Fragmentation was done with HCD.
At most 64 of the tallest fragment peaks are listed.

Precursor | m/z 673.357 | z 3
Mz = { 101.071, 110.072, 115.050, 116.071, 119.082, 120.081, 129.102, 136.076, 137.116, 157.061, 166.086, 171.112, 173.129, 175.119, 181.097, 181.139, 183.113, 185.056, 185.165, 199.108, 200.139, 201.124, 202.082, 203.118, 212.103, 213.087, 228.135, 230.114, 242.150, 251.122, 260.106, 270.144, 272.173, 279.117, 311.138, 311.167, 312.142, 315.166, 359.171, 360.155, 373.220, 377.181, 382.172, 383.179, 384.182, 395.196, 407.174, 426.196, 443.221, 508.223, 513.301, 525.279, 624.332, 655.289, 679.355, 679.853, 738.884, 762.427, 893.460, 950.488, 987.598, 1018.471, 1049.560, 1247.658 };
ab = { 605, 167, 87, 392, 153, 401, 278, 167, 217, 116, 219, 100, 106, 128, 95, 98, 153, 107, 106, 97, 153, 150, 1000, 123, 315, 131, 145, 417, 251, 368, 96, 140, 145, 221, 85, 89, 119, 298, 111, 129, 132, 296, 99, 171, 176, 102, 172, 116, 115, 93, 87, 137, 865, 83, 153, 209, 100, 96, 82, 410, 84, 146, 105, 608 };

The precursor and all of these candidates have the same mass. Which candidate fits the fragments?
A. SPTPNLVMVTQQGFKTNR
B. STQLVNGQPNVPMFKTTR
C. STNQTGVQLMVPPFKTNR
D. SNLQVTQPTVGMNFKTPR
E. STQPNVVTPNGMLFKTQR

(D)
Per candidate, the matched b and y ions number 1 for A, 1 for B, 2 for C, 14 for D and 1 for E.

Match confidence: confident, 99%
Fragment matches: immonium Q (101.071); immonium F (120.081); internal PT-CO (171.112); internal VT-CO (173.129); y1 (175.119); internal PT-H2O (181.097); internal VT-H2O (183.113); b2-NH3 (185.056); internal PT (199.108); internal NL-CO (200.139); internal VT (201.124); b2 (202.082); internal TQ-H2O (212.103); internal NL (228.135); internal TQ (230.114); internal LQ (242.150); y2 (272.173); b3 (315.166); y3 (373.220); b4-NH3 (426.196); b4 (443.221); y9++ (525.279); y11++ (624.332); y12-H2O++ (679.355); y12-NH3++ (679.853); y13++ (738.884); y6 (762.427); y7 (893.460); y8 (950.488); y9 (1049.560); y11 (1247.658)